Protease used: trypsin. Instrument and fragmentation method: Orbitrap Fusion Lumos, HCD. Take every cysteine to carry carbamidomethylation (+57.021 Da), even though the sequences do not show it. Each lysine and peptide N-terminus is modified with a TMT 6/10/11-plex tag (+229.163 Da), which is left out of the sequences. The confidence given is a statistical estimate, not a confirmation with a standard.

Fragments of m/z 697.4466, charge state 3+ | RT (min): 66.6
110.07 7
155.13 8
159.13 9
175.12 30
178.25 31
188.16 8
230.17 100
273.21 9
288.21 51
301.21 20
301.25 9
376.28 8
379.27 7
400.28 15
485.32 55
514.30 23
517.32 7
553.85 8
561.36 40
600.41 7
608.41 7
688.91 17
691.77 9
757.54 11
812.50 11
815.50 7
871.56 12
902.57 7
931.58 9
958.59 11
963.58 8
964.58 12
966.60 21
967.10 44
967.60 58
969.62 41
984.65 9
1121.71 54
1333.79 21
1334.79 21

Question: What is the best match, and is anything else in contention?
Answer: AVKPDHLKPELR [0.99]

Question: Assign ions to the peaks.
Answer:
110.07	imm. H
175.12	y1
230.17	cleaved tag
273.21	a1
288.21	y2
301.21	b1
379.27	b3++
400.28	b2
485.32	b5++
514.30	y4
553.85	b6++
561.36	y7++
608.41	int. HLK
691.77	precursor-NH3+++
757.54	b3
871.56	y5
969.62	b5
984.65	y6
1121.71	y7
1333.79	y9
1334.79	y9 isotope

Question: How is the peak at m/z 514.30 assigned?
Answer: m/z 514.30 = y4; the last 4 residues (PELR), charge 1+.

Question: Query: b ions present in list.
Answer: b1, b2, b3, b5 and b6.